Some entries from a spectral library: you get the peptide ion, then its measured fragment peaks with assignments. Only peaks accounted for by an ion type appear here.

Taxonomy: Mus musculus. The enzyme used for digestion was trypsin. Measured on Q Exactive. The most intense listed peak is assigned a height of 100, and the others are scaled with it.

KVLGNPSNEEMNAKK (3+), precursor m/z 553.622
129.102[23] [y1-H2O]
275.208[6] [y2]
285.156[6] [internal-LGN]
346.244[7] [y3]
373.135[6] [internal-NEE]
398.277[5] [b4]
460.289[12] [y4]
495.293[90] [b5-NH3]
512.320[38] [b5]
565.272[8] [y10-H2O²⁺]
565.768[12] [y10-NH3²⁺]
574.273[33] [y10²⁺]
591.330[36] [y5]
696.408[8] [b7]
702.364[12] [y6-H2O]
720.370[50] [y6]
810.447[14] [b8]
849.414[50] [y7]
946.430[34] [y8-NH3]
963.458[100] [y8]
1050.491[58] [y9]
1068.531[13] [b10]
1130.513[15] [y10-NH3]
1147.546[47] [y10]
1318.615[14] [y12]
How sure: 99%

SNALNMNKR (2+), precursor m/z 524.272
84.081[2] [immonium K-NH3]
86.097[3] [immonium L/I]
175.119[5] [y1]
185.055[2] [b2-NH3]
202.082[19] [b2]
256.093[2] [b3-NH3]
273.119[14] [b3]
331.674[3] [y5²⁺]
388.215[4] [y6²⁺]
400.230[2] [y3-NH3]
417.256[6] [y3]
423.736[9] [y7²⁺]
515.760[2] [precursor-NH3²⁺]
548.295[18] [y4]
645.312[25] [y5-NH3]
662.339[100] [y5]
758.394[9] [y6-NH3]
775.422[55] [y6]
829.437[4] [y7-NH3]
846.455[25] [y7]
How sure: 99%

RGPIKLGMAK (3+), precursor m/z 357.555
84.081[18] [immonium K-NH3]
86.097[20] [immonium L/I]
129.102[52] [y1-H2O]
130.086[8] [y1-NH3]
147.113[12] [y1]
214.130[19] [b2]
218.150[18] [y2]
302.153[6] [internal-LGM]
311.182[7] [b3]
324.222[14] [b6-H2O²⁺]
333.227[11] [b6²⁺]
349.191[9] [y3]
396.272[100] [a4]
406.213[59] [y4]
424.266[64] [b4]
519.295[60] [y5]
552.362[71] [b5]
647.386[22] [y6]
How sure: 99%

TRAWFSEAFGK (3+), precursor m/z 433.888
120.081[32] [immonium F]
129.102[11] [y1-H2O]
204.134[28] [y2]
217.082[10] [internal-SE]
241.130[11] [b2-NH3]
258.158[10] [b2]
288.119[13] [internal-SEA]
329.193[13] [b3]
351.202[32] [y3]
422.239[48] [y4]
487.278[64] [a4]
515.271[100] [b4]
533.278[28] [y5-H2O]
551.284[29] [y5]
634.345[64] [a5]
638.313[75] [y6]
662.339[48] [b5]
731.357[23] [b6-H2O]
749.365[8] [b6]
785.385[13] [y7]
How sure: 99%

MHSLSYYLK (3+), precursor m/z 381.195
84.082[11] [immonium K-NH3]
86.096[29] [immonium L/I]
110.072[10] [immonium H]
129.102[30] [y1-H2O]
130.086[15] [y1-NH3]
136.076[100] [immonium Y]
147.113[26] [y1]
225.099[13] [internal-HS]
242.186[11] [y2-H2O]
260.197[44] [y2]
269.107[72] [b2]
299.139[30] [internal-YY-CO]
327.135[21] [internal-YY]
338.129[27] [b3-H2O]
356.139[64] [b3]
423.261[83] [y3]
451.213[29] [b4-H2O]
538.246[47] [b5-H2O]
556.259[19] [b5]
586.320[43] [y4]
673.354[35] [y5]
How sure: 99%

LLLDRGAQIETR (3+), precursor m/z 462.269
199.182[12] [a2]
276.167[11] [y2]
465.760[16] [y8²⁺]
523.275[10] [y9²⁺]
571.306[6] [y10-NH3²⁺]
579.815[100] [y10²⁺]
636.357[57] [y11²⁺]
774.406[15] [y7]
How sure: 99%